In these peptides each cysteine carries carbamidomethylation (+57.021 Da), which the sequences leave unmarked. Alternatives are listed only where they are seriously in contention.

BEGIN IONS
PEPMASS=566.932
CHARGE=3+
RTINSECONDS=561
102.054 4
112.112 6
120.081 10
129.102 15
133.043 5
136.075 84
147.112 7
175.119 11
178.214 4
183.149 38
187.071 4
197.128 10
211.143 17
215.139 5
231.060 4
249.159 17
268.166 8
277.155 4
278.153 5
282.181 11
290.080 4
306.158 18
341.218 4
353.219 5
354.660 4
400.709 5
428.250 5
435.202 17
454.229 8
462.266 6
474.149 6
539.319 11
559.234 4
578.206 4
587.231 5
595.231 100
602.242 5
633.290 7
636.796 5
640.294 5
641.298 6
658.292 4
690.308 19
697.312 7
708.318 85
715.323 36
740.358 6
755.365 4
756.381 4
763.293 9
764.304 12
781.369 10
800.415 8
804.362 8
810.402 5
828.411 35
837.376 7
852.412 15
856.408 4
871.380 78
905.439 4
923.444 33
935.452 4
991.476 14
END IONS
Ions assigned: 595.231 [y4]; 708.318 [y5]; 136.075 [Imm-Y]; 871.380 [y6]; 715.323 [b7]; 828.411 [b8]; 690.308 [y5-H2O]; 306.158 [y2]; 435.202 [y3]; 249.159 [internal-IY-CO]; 991.476 [b9]; 175.119 [y1]; 800.415 [a8]; 697.312 [b12 2+]; 810.402 [b8-H2O]; 640.294 [b6-H2O]; 133.043 [Imm-C(cam)]; 428.250 [b4]; 290.080 [internal-CE]; 277.155 [internal-IY]; 187.071 [internal-AD]; 578.206 [y4-NH3]; 231.060 [internal-DD]; 102.054 [Imm-E]; 354.660 [y5 2+]
Top hit: LKADDDGIYLCEMR - confident
Modified residues: only the fixed ones | Molecular formula: C71H115N19O25S2 | Calculated mass: 1697.7753 Da | Bonds covered: 8 of 13 | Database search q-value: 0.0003 | Order not fixed by the main ion series: L1-D4, D5-G7

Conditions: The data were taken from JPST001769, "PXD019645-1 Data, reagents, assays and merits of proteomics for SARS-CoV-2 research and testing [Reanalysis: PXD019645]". Digest: trypsin. Data were collected on Orbitrap Fusion Lumos.